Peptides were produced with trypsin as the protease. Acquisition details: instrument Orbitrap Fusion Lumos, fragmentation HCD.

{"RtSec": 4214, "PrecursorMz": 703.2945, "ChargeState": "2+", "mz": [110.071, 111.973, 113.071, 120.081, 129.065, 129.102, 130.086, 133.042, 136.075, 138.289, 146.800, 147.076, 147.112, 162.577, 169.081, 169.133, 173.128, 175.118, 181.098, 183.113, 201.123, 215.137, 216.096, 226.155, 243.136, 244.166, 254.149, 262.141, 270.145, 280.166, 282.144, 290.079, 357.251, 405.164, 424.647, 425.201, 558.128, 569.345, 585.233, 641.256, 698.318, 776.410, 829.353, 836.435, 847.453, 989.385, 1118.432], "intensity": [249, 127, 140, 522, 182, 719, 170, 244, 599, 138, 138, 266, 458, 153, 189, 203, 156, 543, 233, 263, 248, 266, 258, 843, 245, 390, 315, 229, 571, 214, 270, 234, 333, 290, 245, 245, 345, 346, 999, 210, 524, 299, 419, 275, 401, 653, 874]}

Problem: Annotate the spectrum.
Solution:
147.112 → y1+ +K
262.141 → y2+ +D
425.201 → y3+ +Y
585.233 → y4+ +C(cam)
698.318 → y5+ +I
829.353 → y6+ +M
989.385 → y7+ +C(cam)
1118.432 → y8+ +E
129.102 → y1-H2O+
130.086 → y1-NH3+
270.145 → b3-H2O+
147.076 → a2+
405.164 → int. C(cam)MI
133.042 → imm C(cam)
136.075 → imm Y

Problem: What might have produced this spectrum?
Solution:
1. SSIEC(cam)MIC(cam)YDK, very high, 99%

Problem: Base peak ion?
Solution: Ion y4+ is the peak at m/z 585.233: the last 4 residues (CYDK), charge 1+.